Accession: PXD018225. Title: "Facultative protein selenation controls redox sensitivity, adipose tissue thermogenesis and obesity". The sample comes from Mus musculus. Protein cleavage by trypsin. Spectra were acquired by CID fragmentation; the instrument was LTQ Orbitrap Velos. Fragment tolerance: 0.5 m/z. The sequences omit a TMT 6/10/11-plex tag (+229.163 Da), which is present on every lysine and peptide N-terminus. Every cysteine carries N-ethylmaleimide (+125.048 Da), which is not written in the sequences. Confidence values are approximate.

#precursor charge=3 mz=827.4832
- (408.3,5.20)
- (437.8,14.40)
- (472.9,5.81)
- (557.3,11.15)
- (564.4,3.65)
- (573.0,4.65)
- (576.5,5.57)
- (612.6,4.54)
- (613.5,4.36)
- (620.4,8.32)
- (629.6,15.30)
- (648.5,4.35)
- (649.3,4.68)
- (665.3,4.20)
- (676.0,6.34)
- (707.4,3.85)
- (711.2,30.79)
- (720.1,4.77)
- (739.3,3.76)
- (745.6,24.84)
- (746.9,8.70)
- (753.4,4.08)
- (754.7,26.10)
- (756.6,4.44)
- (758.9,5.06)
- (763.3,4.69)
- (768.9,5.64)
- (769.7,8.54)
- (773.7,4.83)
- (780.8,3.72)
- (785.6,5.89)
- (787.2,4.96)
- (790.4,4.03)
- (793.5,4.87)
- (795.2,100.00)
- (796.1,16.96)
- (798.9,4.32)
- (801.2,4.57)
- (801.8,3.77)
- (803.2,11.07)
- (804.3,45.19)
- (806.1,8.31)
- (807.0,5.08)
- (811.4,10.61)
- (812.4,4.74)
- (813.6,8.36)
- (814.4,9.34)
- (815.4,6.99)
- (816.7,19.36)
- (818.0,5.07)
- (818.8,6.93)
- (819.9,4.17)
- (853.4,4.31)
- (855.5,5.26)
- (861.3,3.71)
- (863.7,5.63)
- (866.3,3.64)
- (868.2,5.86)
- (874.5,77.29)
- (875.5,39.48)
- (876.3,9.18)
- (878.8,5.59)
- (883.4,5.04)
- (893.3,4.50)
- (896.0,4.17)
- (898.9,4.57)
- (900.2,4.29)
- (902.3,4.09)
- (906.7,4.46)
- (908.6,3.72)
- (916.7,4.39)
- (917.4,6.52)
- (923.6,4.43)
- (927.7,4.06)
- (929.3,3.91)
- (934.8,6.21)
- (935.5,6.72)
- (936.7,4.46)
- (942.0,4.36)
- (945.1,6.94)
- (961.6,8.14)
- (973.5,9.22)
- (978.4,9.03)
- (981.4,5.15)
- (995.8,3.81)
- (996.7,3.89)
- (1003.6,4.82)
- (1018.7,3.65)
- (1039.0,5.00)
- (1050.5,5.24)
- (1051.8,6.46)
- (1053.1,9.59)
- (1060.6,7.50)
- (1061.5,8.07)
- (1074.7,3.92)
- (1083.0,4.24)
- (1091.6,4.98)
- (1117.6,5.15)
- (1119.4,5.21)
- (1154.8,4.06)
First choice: KIDELSLYSVPEGQSK
Probability: 99%
Modified residues: only the fixed ones
Theoretical neutral mass: 2479.4142 Da
Mass error: +5.5 ppm
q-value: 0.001
Protein: MICOS complex subunit Mic26 (Apoo, Q9DCZ4)
Observed mass: 2479.428 Da
Peak identities: 437.8 = y6²⁺, 629.6 = b7²⁺, 648.5 = y4, 711.2 = b8²⁺, 745.6 = b9-H2O²⁺, 754.7 = b9²⁺, 795.2 = b10-H2O²⁺, 804.3 = b10²⁺, 874.5 = y6, 875.5 = y6 iso1, 973.5 = y7, 1053.1 = b15²⁺, 1060.6 = y8